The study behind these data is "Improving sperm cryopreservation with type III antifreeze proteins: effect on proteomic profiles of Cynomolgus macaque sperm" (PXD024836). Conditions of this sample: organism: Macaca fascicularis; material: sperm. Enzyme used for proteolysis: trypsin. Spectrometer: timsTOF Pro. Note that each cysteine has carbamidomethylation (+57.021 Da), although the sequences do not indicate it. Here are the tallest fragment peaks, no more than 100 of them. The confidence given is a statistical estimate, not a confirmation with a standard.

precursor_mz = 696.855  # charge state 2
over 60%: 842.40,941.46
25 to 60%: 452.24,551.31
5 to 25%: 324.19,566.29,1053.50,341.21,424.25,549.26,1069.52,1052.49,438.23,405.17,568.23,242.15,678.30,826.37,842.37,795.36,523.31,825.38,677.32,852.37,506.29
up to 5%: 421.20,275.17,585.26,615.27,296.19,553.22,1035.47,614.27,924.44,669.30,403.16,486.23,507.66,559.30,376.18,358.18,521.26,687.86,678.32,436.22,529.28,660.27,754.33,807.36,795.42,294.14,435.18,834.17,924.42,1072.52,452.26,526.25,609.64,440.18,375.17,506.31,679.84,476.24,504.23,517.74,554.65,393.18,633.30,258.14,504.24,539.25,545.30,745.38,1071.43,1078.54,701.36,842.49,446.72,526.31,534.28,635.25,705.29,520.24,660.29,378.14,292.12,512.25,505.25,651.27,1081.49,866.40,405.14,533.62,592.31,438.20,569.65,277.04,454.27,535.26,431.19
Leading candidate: [Gln->pyro-Glu]-QVLQVFEQYQK [99%]
PTMs: cyclisation to pyroglutamate on the N-terminus; Formula: C65H97N15O19; Intensity explained: 66%; Cleavages seen: 6 of 10; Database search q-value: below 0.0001
Peak identities: 275.17 y2 | 438.23 y3 | 566.29 y4 | 842.40 y6 | 941.46 y7 | 1069.52 y8 | 535.26 y8²⁺ | 324.19 b3 | 452.24 b4 | 551.31 b5 | 258.14 y2-NH3 | 421.20 y3-NH3 | 549.26 y4-NH3 | 677.32 y5-H2O | 678.30 y5-NH3 | 825.38 y6-NH3 | 924.44 y7-NH3 | 1052.49 y8-NH3 | 526.25 y8-H2O²⁺ | 534.28 b5-NH3 | 296.19 a3 | 424.25 a4 | 687.86 parent-H2O²⁺ | 242.15 internal LQ | 292.12 internal QY | 341.21 internal VLQ | 376.18 internal VFE | 405.17 internal FEQ | 504.24 internal QVFE | 568.23 internal FEQY